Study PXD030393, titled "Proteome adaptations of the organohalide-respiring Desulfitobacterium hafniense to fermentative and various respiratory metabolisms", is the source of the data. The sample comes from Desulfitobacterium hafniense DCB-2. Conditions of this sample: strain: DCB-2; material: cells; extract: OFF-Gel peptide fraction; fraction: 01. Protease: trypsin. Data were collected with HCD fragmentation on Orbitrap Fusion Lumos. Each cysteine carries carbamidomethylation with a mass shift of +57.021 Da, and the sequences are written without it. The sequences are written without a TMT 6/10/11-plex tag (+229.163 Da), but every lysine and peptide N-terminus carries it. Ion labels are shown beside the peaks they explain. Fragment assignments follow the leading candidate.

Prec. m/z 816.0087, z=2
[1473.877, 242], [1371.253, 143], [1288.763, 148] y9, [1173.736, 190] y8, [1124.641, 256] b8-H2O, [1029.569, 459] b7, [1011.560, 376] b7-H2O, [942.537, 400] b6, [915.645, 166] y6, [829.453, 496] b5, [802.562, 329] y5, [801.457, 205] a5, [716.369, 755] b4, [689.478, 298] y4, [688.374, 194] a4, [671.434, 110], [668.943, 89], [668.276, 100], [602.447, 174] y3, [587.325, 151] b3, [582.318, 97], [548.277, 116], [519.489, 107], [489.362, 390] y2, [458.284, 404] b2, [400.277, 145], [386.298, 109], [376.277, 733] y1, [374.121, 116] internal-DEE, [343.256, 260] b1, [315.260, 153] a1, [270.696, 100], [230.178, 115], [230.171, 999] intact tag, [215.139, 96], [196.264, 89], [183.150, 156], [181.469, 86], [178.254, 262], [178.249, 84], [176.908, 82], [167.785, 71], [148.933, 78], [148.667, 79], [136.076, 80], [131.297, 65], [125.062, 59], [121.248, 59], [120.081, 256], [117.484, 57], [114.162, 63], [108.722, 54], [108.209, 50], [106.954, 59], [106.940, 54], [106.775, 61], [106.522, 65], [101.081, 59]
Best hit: IDEEILSIIK (confident)
Formula: C69[13C]8H133N13[15N]2O22
Monoisotopic mass: 1629.9959 Da
Precursor error: +4.3 ppm
Backbone bonds with an ion: 9 of 9
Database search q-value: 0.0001
Protein: ATP-dependent zinc metalloprotease FtsH (ftsH, B8G231)
Position in protein: 558-567
Observed mass: 1630.003 Da
Residues the ladder does not order: none